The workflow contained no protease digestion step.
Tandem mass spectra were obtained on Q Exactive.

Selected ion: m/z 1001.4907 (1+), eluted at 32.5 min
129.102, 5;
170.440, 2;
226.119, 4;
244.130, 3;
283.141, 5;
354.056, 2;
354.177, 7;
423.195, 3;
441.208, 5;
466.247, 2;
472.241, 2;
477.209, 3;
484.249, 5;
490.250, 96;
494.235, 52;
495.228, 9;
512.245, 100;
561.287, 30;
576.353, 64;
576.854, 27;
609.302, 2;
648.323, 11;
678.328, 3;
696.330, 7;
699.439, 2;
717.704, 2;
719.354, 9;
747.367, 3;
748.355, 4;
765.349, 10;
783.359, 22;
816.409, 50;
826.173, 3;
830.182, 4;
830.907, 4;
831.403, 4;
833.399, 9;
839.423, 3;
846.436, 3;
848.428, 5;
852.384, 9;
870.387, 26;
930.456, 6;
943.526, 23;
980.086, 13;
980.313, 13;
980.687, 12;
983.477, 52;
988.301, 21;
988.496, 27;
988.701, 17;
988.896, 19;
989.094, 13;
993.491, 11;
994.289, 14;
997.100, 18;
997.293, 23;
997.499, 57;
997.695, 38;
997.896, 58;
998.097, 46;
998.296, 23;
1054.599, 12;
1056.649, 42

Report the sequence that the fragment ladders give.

Precursor record: m/z 1001.4907 | charge 1+ | neutral mass 1000.483 Da.

The y ladder begins at 19.018 (water plus a proton) and is read from the C-terminus:
y? 490.250: +471.232 = unidentified residues
y? 561.287: +71.037 = A
y? 648.323: +87.036 = S
y? 719.354: +71.031 = A
y? 833.399: +114.045 = N
y? 930.456: +97.057 = P
Difference between MH+ and the last y ion: 71.03 = A

Reading from the N-terminal end, the b series starts at a proton (1.007):
b? 283.141: +282.134 = unidentified residues
b? 354.177: +71.036 = A
b? 441.208: +87.031 = S
b? 512.245: +71.037 = A
b? 609.302: +97.057 = P
b? 696.330: +87.028 = S
b? 783.359: +87.029 = S
b? 870.387: +87.028 = S
Last b ion to whole peptide (MH+, less water): 113.09 = L/I

The spectrum matches APNASAPSSSL, whose calculated mass is 1000.483 Da. The steps do not tell L from I, so the letters chosen there are not shown by the ladders.

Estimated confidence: 99%
Ions assigned: 283.141 b3, 354.177 b4, 423.195 b5-H2O, 441.208 b5, 472.241 y5-H2O, 484.249 a6, 490.250 y5, 494.235 b6-H2O, 512.245 b6, 561.287 y6, 609.302 b7, 648.323 y7, 696.330 b8, 719.354 y8, 765.349 b9-H2O, 783.359 b9, 833.399 y9, 852.384 b10-H2O, 870.387 b10, 930.456 y10, 983.477 precursor-H2O